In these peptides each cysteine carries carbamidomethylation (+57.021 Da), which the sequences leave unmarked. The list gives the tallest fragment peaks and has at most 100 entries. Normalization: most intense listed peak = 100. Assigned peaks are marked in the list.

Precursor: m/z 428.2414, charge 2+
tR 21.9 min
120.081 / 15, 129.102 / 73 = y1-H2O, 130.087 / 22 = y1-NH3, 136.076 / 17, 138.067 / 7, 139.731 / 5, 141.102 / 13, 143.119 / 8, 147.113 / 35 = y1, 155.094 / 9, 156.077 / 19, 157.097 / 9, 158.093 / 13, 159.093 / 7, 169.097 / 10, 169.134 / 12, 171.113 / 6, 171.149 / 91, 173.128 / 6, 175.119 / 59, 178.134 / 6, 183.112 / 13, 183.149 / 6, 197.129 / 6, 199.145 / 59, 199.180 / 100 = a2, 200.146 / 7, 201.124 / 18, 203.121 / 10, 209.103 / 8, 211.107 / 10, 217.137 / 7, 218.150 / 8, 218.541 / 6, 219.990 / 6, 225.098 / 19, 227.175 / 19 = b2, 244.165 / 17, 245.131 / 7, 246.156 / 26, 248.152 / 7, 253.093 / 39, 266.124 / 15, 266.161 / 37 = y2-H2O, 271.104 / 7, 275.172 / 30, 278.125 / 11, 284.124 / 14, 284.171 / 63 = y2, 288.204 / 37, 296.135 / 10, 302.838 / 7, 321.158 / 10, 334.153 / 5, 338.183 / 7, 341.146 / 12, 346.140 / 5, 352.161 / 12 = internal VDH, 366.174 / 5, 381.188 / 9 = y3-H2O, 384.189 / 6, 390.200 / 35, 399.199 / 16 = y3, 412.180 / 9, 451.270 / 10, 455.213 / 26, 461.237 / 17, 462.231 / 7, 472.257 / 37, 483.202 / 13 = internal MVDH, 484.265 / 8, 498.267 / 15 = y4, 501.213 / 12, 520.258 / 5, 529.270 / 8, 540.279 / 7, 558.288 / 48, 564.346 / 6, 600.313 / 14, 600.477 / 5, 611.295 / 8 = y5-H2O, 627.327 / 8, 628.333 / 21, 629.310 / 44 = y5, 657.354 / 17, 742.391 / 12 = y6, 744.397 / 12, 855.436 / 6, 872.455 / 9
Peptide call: IIMVDHK
Confidence: very high, 99%
Modified residues: none | Chemical formula: C38H66N10O10S | Monoisotopic mass: 854.4684 Da | Error: -0.2 ppm | Matched intensity: 30% | Taxon: Proteus mirabilis

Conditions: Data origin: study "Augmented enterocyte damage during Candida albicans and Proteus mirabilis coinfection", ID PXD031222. The study covers Candida albicans and Proteus mirabilis HI4320. The peptides result from digestion with trypsin. The data come from Q Exactive HF.